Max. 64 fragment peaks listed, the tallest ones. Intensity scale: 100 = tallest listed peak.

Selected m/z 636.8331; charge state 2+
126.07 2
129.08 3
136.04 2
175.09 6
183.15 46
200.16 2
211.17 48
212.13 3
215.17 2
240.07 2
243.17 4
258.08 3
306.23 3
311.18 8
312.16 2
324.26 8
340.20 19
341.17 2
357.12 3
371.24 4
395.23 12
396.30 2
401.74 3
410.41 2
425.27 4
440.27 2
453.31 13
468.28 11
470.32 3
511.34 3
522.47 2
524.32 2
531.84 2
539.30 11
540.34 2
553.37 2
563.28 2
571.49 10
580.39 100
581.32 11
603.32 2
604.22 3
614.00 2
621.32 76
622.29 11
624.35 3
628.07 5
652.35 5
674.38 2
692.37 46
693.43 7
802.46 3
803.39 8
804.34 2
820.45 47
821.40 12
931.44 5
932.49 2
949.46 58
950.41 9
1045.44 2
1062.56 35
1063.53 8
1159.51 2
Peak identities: 580.39 y(10)++, 621.32 y(5), 949.46 y(8), 211.17 b(2), 820.45 y(7), 692.37 y(6), 183.15 a(2), 1062.56 y(9), 453.31 b(4), 821.40 y(7) isotope, 395.23 y(3), 622.29 y(5) isotope, 571.49 y(10)-H2O++, 950.41 y(8) isotope, 1063.53 y(9) isotope, 311.18 y(5)++, 324.26 b(3), 803.39 y(7)-NH3, 693.43 y(6) isotope, 175.09 y(1), 652.35 b(6), 931.44 y(8)-H2O, 628.07 prec-H2O++, 425.27 a(4), 624.35 a(6), 802.46 y(7)-H2O, 401.74 y(7)-H2O++, 604.22 y(5)-NH3, 306.23 b(3)-H2O, 674.38 y(6)-H2O, 553.37 a(5), 563.28 b(5)-H2O, 1159.51 y(10), 136.04 imm. Y, 531.84 y(9)++, 396.30 y(3) isotope, 603.32 y(5)-H2O, 524.32 y(4), 804.34 y(7)-NH3 isotope
Candidate: LPLEQAPEGYR
How sure: 99%
Mods: none | Monoisotopic mass: 1271.6510 Da | Bonds covered: 9 of 10 | Source protein: Glutathione-dependent formaldehyde dehydrogenase (N4G62_01635, A0ABU5LLC0) | Position in protein: 363-373 | Precursor neutral mass: 1271.652 Da

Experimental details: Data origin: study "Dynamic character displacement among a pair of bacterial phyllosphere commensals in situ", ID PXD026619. Organisms in this study: Rhizobium sp. Leaf68 and Sphingomonas sp. Leaf257. The sample was digested using trypsin. Tandem mass spectra were obtained on Orbitrap Fusion by means of HCD fragmentation. The fragment scans are low resolution (about ±0.5 m/z).